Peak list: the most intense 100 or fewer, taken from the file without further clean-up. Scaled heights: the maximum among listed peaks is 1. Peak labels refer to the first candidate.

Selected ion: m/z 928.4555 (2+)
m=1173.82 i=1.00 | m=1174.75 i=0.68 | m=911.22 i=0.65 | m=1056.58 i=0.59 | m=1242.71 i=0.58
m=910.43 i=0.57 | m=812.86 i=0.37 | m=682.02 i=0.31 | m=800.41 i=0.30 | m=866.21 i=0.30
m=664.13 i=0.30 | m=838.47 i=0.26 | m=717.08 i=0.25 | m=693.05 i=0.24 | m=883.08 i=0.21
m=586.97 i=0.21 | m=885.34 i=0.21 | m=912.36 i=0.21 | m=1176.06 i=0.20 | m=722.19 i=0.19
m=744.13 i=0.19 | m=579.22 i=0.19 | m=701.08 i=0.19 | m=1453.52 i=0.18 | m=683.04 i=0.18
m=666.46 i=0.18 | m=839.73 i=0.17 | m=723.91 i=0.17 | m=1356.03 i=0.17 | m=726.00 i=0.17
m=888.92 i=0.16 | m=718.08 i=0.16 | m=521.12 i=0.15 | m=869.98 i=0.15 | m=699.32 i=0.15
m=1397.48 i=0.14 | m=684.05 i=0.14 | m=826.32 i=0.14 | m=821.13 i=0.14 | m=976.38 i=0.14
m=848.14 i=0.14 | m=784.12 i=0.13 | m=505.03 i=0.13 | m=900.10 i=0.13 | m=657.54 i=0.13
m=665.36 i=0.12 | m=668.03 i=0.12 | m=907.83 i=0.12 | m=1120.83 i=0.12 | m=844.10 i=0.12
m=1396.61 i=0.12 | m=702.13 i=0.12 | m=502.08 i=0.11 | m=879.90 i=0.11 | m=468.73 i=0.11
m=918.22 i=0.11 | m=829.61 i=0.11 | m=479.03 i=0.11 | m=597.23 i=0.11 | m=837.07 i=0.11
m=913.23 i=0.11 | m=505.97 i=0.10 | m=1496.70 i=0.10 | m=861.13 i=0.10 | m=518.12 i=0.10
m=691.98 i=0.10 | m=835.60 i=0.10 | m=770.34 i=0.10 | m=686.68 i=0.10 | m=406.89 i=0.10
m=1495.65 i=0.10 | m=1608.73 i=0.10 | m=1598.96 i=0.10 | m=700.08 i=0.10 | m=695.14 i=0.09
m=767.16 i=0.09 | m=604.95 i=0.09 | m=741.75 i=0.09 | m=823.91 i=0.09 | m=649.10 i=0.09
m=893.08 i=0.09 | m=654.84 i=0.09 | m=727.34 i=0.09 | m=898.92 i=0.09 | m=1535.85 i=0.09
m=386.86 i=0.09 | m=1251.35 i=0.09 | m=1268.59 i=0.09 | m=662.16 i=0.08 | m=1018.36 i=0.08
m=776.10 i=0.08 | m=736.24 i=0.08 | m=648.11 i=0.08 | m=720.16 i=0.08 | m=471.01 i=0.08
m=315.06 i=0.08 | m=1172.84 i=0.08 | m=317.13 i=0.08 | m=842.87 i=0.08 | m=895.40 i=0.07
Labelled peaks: 838.47 y7, 1056.58 y8, 1242.71 y10, 1598.96 y13, 800.41 b7, 1018.36 b8, 1268.59 b10, 1396.61 b11, 1495.65 b12, 1608.73 b13, 597.23 b5-NH3, 1496.70 b12 13C
Likeliest peptide: KEENLADW[Dioxidation]YSQVITK (high, 90%)
Mods: dioxidation on W8
Elemental formula: C82H126N20O29
Error: -1.9 ppm
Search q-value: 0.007
Protein's organism: Homo sapiens
Measured neutral mass: 1854.896 Da
Residues the ladder does not order: K1-E2, E3-L5, A6-D7, Y9-S10, T14-K15

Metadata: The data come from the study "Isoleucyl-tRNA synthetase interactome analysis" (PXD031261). The sample derives from Homo sapiens. Sample conditions: strain: HEK293T; material: cells; extract: anti-Flag affinity purification eluate, in-gel tryptic digest. Digest: trypsin. Fragment spectra were generated by CID and measured on Orbitrap Fusion Lumos. Expect fragment mass errors of up to 0.5 m/z.